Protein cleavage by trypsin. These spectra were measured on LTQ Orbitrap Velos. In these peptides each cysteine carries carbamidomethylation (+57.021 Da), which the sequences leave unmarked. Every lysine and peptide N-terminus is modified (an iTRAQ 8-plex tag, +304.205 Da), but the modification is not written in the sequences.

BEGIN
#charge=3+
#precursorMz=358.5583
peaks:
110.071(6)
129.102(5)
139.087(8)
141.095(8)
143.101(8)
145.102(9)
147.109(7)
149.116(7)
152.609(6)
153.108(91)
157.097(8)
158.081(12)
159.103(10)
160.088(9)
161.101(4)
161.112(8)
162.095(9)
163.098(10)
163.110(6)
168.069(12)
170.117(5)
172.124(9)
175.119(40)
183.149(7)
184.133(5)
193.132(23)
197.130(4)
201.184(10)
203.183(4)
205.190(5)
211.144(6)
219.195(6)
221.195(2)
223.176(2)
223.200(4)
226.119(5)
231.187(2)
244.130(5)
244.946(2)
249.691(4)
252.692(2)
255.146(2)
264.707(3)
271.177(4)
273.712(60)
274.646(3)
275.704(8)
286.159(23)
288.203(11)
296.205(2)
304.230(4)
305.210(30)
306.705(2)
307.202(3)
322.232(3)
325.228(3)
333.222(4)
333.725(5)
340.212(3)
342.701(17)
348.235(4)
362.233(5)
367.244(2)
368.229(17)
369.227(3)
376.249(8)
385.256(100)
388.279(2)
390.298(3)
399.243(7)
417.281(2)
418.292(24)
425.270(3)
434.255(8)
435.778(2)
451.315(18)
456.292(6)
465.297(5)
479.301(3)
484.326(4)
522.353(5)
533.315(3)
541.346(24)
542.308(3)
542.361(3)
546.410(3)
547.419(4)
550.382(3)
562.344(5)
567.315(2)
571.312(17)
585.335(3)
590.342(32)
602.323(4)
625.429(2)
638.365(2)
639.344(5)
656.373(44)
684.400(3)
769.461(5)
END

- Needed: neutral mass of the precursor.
  1072.653 Da, from (m/z − 1.00728) × 3.

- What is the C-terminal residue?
  The residue is arginine (R).

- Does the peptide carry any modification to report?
  Yes, specifically deamidation on N2.

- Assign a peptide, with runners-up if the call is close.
  IN[Deamidated]GVPLR 99%

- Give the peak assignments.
  175.119 y1 | 193.132 y3++ | 271.177 y5++ | 288.203 y2 | 305.210 intact tag | 367.244 y3-H2O | 368.229 y3-NH3 | 385.256 y3 | 390.298 a1 | 418.292 b1 | 484.326 y4 | 541.346 y5 | 590.342 b3 | 639.344 y6-NH3 | 656.373 y6

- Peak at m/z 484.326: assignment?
  The signal at m/z 484.326 corresponds to y4, namely the last 4 residues (VPLR), charge 1+.